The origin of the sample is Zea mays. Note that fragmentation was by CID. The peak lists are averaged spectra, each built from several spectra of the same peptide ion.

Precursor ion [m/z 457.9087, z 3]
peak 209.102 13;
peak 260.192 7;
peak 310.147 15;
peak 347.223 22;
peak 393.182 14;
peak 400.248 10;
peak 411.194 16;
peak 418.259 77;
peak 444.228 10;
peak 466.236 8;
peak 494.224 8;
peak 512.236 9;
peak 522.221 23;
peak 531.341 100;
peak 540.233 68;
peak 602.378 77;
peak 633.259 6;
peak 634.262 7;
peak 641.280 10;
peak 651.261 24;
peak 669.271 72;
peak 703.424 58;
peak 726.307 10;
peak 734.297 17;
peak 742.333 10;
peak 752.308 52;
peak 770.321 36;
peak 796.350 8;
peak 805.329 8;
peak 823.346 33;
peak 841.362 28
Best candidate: AHTTEETAIASLK - 0.98
Mods: none | Theoretical neutral mass: 1370.7042 Da | Intensity explained: 91% | Order not fixed by the main ion series: A1-H2, L12-K13
Identified fragments:
  531.341 y5
  602.378 y6
  418.259 y4
  669.271 b6
  540.233 b5
  703.424 y7
  752.308 b7-H2O
  770.321 b7
  823.346 b8-H2O
  841.362 b8
  651.261 b6-H2O
  522.221 b5-H2O
  347.223 y3
  411.194 b4
  310.147 b3
  393.182 b4-H2O
  209.102 b2
  742.333 a7
  400.248 y4-H2O
  641.280 a6
  512.236 a5
  260.192 y2